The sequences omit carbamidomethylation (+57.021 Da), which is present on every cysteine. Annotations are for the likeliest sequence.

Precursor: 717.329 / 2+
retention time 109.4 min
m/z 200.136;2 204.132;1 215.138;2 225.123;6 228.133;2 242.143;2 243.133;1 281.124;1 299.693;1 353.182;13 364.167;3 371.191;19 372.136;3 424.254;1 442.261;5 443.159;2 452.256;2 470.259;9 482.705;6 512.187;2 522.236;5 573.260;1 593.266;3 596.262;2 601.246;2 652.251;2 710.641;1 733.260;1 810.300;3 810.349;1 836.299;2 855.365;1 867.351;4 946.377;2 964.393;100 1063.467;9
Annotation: {"y2+": 204.132, "a2+": 215.138, "b2-H2O+": 225.123, "internal QV": 228.133, "b2+": 243.133, "b3-H2O+": 353.182, "y3+": 364.167, "b3+": 371.191, "a4+": 442.261, "b4-H2O+": 452.256, "b4+": 470.259, "y10++": 482.705, "y5+": 522.236, "y6+": 593.266, "y12++": 596.262, "y9+": 867.351, "y10-H2O+": 946.377, "y10+": 964.393, "y11+": 1063.467}
Sequence: ELQVPGGCASACGK (99%)
Elemental formula: C57H96N18O21S2
Intensity explained: 88%
Bonds covered: 8 of 13
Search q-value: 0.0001
Precursor neutral mass: 1432.643 Da

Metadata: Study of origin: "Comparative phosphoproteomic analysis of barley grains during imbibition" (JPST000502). The study asks how after-ripening, which reduces grain dormancy, changes phosphosignaling in barley embryos during water imbibition. Freshly harvested and after-ripened half-grains were imbibed for 0, 1, 3 and 10 h, and the phosphoproteomes of the dissected embryos were compared. Conditions of this sample: organism: Hordeum vulgare; strain: Golden Promise; material: embryo; extract: phosphopeptide enrichment (HAMMOC, titania). Peptides were generated by digestion with trypsin. Acquisition instrument: TripleTOF 5600.